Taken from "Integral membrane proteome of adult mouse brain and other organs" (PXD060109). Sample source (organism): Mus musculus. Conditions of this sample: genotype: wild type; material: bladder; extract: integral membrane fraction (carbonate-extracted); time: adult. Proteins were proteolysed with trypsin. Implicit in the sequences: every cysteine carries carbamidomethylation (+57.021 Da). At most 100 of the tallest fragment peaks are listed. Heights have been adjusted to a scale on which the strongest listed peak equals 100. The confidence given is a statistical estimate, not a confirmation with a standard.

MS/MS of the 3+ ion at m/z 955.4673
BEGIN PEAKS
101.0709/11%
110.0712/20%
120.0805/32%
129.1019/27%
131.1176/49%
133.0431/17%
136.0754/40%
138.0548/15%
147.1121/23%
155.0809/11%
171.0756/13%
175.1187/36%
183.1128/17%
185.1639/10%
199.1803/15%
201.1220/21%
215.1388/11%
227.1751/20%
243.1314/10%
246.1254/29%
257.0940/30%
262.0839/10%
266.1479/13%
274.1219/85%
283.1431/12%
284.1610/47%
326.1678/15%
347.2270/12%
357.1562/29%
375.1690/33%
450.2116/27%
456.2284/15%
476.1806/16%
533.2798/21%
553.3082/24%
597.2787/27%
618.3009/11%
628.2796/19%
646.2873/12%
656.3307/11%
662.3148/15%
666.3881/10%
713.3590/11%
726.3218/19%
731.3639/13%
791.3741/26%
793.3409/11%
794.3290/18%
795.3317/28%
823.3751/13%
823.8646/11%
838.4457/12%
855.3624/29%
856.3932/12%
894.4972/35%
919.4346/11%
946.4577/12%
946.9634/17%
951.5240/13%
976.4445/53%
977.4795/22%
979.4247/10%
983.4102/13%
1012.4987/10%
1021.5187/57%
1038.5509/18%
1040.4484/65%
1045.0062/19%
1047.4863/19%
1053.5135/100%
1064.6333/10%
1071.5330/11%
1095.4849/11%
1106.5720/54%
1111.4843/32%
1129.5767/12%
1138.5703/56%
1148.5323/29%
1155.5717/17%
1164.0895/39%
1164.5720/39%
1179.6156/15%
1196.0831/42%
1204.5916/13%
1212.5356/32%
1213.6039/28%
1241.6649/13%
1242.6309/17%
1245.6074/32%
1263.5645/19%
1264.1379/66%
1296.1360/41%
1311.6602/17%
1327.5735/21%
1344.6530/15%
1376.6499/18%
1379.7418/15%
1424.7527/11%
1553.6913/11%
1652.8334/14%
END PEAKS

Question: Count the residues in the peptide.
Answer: 26 residues in total.

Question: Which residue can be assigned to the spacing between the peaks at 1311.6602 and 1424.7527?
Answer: They sit 113.0925 apart, and that matches leucine or isoleucine (L/I) (residue mass 113.0841).

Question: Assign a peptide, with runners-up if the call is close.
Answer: ICTVDGIPARLDILDTAGQEEFGAM[+15.9949]R
Match probability: 99%
Not ruled out: none

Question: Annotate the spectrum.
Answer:
imm. Q 101.0709
imm. F 120.0805
imm. C(cam) 133.0431
y1 175.1187
a2 246.1254
b2 274.1219
b3-H2O 357.1562
b3 375.1690
y4 450.2116
b4-H2O 456.2284
int(CTVD) 476.1806
b10-H2O++ 533.2798
int(PARLD) 553.3082
y5 597.2787
b6-H2O 628.2796
b6 646.2873
b12++ 656.3307
int(PARLDI) 666.3881
y6 726.3218
y7 855.3624
y9-CH4SO 976.4445
y8 983.4102
y19-CH4SO++ 1021.5187
y9 1040.4484
y19-NH3++ 1045.0062
y10-CH4SO 1047.4863
y19++ 1053.5135
y21-CH4SO++ 1106.5720
y10 1111.4843
y21-H2O++ 1129.5767
y21++ 1138.5703
y11-CH4SO 1148.5323
y22-CH4SO++ 1164.0895
b11-NH3 1179.6156
y22++ 1196.0831
y11 1212.5356
y23++ 1245.6074
y12-CH4SO 1263.5645
y24-CH4SO++ 1264.1379
y24++ 1296.1360
b12 1311.6602
y12 1327.5735
b13 1424.7527

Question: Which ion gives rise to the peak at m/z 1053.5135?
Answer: It is y19++ at m/z 1053.5135: the last 19 residues (PARLDILDTAGQEEFGAMR), charge 2+.

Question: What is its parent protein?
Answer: Ras-related protein R-Ras (Rras, P10833), residues 69 to 94.